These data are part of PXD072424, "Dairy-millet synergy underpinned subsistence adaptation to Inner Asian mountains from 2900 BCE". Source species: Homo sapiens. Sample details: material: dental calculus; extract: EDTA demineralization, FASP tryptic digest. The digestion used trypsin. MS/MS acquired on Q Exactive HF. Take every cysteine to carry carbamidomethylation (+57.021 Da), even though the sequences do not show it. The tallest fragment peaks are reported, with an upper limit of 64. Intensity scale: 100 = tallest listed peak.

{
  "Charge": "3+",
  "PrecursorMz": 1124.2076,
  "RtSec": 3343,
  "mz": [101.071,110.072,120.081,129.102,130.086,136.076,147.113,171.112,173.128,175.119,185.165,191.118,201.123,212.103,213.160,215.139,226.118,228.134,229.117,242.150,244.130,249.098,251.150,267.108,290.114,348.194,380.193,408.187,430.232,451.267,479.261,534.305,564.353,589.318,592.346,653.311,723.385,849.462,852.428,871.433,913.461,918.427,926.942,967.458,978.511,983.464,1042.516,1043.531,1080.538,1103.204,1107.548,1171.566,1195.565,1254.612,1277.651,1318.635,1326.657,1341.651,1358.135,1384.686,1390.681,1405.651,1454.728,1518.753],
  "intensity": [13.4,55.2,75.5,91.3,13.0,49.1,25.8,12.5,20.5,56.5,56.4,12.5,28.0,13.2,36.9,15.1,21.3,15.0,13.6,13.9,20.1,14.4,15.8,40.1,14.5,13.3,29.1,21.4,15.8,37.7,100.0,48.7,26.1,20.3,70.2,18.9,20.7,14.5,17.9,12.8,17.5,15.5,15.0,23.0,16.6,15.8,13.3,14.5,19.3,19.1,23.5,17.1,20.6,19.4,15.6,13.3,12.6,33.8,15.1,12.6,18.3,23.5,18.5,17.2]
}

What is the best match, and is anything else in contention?
VIEHIMEDLDTNADKQLSFEEFIM[Oxidation]LM[Oxidation]AR
Estimated probability: 0.99
Not ruled out: none found

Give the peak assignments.
101.07 [Q immonium]; 110.07 [H immonium]; 120.08 [F immonium]; 173.13 [int. LS-CO]; 175.12 [y1]; 185.17 [a2]; 201.12 [int. LS]; 213.16 [b2]; 229.12 [int. DL]; 242.15 [int. QL]; 244.13 [int. DK]; 249.10 [int. EH-H2O]; 251.15 [int. HI]; 267.11 [int. EH]; 348.19 [int. LSF]; 380.19 [int. IEH]; 451.27 [a4]; 479.26 [b4]; 564.35 [a5]; 592.35 [b5]; 653.31 [y5]; 723.39 [b6]; 849.46 [y7-CH4SO]; 852.43 [b7]; 913.46 [y7]; 918.43 [b16-NH3++]; 926.94 [b16++]; 967.46 [b8]; 978.51 [y8-CH4SO]; 1080.54 [b9]; 1107.55 [y9-CH4SO]; 1195.57 [b10]; 1254.61 [y10-CH4SO]; 1341.65 [y11-CH4SO]; 1405.65 [y11]; 1454.73 [y12-CH4SO]